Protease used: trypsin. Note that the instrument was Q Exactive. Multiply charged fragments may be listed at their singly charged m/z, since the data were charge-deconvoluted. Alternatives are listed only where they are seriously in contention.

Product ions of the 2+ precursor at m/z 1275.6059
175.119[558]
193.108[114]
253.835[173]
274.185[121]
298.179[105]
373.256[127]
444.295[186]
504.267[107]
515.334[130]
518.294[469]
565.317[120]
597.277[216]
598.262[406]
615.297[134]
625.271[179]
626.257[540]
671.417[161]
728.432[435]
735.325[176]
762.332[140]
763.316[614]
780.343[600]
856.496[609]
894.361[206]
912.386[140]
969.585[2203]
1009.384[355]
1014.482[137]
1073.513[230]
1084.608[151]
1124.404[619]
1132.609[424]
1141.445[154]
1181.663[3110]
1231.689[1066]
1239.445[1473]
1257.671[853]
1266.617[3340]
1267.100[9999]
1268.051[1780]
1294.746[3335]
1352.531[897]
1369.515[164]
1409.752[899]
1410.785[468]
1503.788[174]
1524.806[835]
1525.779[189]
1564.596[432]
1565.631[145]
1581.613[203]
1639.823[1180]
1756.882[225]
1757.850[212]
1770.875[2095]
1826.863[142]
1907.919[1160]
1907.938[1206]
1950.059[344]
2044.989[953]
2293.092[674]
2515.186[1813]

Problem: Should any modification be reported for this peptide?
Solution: Negative.

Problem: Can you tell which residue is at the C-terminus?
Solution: R = arginine.

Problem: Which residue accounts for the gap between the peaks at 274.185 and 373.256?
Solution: The gap is 99.071, which matches valine (V), residue mass 99.068.

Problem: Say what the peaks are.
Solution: 175.119 -> y1 +R | 274.185 -> y2 +V | 373.256 -> y3 +V | 444.295 -> y4 +A | 515.334 -> y5 +A | 671.417 -> y7 +GV | 728.432 -> y8 +G | 856.496 -> y9 +Q | 969.585 -> y10 +I | 1084.608 -> y11 +D | 1181.663 -> y12 +P | 1294.746 -> y13 +L | 1409.752 -> y14 +D | 1524.806 -> y15 +D | 1639.823 -> y16 +D | 1770.875 -> y17 +M | 1907.919 -> y18 +H | 2044.989 -> y19 +H | 1073.513 -> y20^2 +T | 2293.092 -> y21 +F | 780.343 -> b6 | 1141.445 -> b9 +MDD | 1581.613 -> b13 | 1014.482 -> y19-NH3^2 | 625.271 -> b5-H2O | 626.257 -> b5-NH3 | 762.332 -> b6-H2O | 763.316 -> b6-NH3 | 894.361 -> b7-NH3 | 1009.384 -> b8-NH3 | 1124.404 -> b9-NH3 | 1239.445 -> b10-NH3 | 1352.531 -> b11-NH3 | 1564.596 -> b13-NH3 | 1266.617 -> prec-H2O^2 | 1267.100 -> prec-NH3^2

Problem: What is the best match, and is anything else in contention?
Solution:
- QEFTHHMDDDLPDIQGGVAAVVR [0.99]

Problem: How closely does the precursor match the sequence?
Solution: The expected m/z is 1275.6057, making the error +0.1 ppm.

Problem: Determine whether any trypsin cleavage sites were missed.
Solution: No, none.

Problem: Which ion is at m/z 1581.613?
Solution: The annotation at m/z 1581.613 is b13, which stands for the first 13 residues (QEFTHHMDDDLPD), charge 1+.

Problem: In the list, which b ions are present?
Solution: b6, b9 and b13.